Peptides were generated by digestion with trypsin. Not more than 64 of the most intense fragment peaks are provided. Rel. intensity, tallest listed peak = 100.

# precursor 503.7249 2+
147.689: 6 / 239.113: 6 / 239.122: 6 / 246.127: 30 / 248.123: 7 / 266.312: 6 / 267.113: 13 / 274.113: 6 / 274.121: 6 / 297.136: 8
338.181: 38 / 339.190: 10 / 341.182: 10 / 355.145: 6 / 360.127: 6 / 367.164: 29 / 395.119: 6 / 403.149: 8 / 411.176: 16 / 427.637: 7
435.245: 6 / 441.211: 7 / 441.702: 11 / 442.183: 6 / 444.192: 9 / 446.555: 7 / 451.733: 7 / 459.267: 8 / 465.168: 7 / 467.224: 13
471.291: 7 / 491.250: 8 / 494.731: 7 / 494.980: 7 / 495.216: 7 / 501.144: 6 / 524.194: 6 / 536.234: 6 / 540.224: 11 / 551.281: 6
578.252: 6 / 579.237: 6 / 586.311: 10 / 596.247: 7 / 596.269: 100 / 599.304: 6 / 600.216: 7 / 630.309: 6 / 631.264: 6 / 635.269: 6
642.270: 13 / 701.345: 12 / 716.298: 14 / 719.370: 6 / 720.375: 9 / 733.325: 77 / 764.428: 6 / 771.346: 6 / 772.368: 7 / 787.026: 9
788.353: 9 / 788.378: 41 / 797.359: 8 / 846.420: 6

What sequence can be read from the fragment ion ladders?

For precursor m/z 503.7249 and charge 2+: neutral mass 1005.435 Da.

y series from the C-terminal end, starting value H2O + H+ (19.018):
y2 338.181: +319.163 = a gap, perhaps R + Y
y3 467.224: +129.043 = E
y4 596.269: +129.045 = E
y5 733.325: +137.056 = H
y6 846.420: +113.095 = L/I
Delta (MH+ - last y): 160.02 = C(+57.02)

b fragments, read from the N-terminus, starting with one proton (1.007):
b2 274.121: +273.114 = a gap, perhaps C(+57.02) + L/I, or S + W
b3 411.176: +137.055 = H
b4 540.224: +129.048 = E
From the final b ion to the full peptide (MH+, water subtracted): 448.21 = an unresolved gap

Sequence with mass gaps: C[Carbamidomethyl]LHEE[319.163 Da]. Mass does not tell L from I, so L stands for either.

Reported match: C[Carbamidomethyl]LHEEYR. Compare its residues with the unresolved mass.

319.163: YR, 319.164 by calculation
Peptide mass: 1005.434 Da (calculated).

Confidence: 98%
Annotation: y2 +YR at 338.181 | y3 +E at 467.224 | y4 +E at 596.269 | y5 +H at 733.325 | y5++ at 367.164 | y6 +L at 846.420 | b2 +C[Carbamidomethyl]L at 274.121 | b3 +H at 411.176 | b4 +E at 540.224 | y4-H2O at 578.252 | y4-NH3 at 579.237 | y5-NH3 at 716.298 | a2 at 246.127 | precursor-NH3++ at 495.216